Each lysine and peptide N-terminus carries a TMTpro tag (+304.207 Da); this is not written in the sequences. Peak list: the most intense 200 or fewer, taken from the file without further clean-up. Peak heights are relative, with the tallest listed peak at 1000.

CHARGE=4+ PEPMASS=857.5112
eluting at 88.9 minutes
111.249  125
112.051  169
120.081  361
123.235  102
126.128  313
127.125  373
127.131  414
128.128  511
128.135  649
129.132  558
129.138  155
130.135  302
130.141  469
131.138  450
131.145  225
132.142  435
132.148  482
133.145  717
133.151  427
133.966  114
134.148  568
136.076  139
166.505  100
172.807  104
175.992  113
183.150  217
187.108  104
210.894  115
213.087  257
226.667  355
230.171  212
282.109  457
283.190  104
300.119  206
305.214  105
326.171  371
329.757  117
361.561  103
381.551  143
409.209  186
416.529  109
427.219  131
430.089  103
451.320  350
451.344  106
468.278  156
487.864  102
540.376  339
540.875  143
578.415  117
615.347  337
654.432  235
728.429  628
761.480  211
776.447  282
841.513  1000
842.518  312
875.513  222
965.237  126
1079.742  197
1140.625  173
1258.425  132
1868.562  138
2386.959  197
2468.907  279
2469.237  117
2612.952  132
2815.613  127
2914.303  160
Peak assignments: 451.320 = y1 | 1079.742 = y4 | 540.376 = y4++ | 654.432 = y6++ | 761.480 = y8++ | 468.278 = b1 | 615.347 = b2 | 728.429 = b3 | 841.513 = b4 | 1140.625 = b7 | 282.109 = PDS-H2O internal | 300.119 = PDS internal | 326.171 = LPD internal | 427.219 = PLDT internal | 120.081 = imm F | 136.076 = imm Y | 305.214 = whole tag | 126.128 = reporter ion | 127.125 = reporter ion | 127.131 = reporter ion | 128.128 = reporter ion | 128.135 = reporter ion | 129.132 = reporter ion | 129.138 = reporter ion | 130.135 = reporter ion | 130.141 = reporter ion | 131.138 = reporter ion | 131.145 = reporter ion | 132.142 = reporter ion | 132.148 = reporter ion | 133.145 = reporter ion | 133.151 = reporter ion | 134.148 = reporter ion | 540.875 = y4++ isotope | 842.518 = b4 isotope
Likeliest peptide: YFILPDSLPLDTLLVDVEPKVK
Probability correct: 0.90
Not ruled out: none close
Modifications: only the fixed ones | Elemental formula: C144[13C]21H267N27[15N]6O43 | Monoisotopic mass: 3426.0247 Da | Precursor mass error: -2.6 ppm | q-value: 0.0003 | Protein match: Small nuclear ribonucleoprotein Sm D1 (SNRPD1, P62314) | Position in protein: 67-88 | Species: Homo sapiens | Order taken from the database: P5-S7, L8-L14, V15-D16, V17-E18, P19-V21

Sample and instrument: organism=Homo sapiens. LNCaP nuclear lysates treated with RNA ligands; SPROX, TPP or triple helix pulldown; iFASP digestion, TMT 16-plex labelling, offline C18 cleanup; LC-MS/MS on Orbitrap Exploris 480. Experimental condition: strain: LNCaP; material: nuclear lysate. Enzymatic digestion was performed using trypsin. Mass spectrometer: Orbitrap Exploris 480. Fragmentation method: HCD.